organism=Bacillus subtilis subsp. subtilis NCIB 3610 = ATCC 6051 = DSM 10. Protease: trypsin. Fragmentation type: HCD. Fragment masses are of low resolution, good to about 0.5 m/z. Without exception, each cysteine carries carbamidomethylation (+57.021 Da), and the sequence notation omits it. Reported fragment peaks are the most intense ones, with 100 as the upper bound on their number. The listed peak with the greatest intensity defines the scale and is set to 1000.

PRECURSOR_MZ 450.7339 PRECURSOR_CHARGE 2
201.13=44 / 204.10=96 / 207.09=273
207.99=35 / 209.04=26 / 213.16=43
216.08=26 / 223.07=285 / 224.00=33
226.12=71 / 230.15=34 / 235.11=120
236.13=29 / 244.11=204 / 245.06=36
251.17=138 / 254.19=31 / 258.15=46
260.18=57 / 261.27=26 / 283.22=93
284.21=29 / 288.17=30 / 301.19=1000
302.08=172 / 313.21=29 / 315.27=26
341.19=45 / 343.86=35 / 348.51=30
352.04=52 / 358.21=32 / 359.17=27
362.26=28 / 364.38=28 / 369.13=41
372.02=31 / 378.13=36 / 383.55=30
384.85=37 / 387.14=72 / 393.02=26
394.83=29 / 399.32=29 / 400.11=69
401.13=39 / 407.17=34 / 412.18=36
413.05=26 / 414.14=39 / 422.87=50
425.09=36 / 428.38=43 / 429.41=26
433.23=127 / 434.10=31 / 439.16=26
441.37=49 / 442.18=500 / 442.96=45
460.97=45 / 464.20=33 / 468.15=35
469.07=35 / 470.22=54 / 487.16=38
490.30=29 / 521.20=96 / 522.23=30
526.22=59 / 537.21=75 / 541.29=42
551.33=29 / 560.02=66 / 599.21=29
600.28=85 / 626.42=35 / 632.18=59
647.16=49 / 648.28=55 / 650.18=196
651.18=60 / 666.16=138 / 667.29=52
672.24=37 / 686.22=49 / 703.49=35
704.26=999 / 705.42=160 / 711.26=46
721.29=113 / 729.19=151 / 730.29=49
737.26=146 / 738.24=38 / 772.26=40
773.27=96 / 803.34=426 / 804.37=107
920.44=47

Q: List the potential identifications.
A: PVGSCVGPK
Confidence in the match: firm

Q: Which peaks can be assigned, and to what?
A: 244.11 is y2 +PK, 301.19 is y3 +G, 704.26 is y7, 803.34 is y8 +V, 254.19 is b3 +PVG, 341.19 is b4 +S, 600.28 is b6 +CV, 283.22 is y3-H2O, 705.42 is y7 isotope, 804.37 is y8 isotope

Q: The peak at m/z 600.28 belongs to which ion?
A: m/z 600.28 represents b6, namely the first 6 residues (PVGSCV), charge 1+.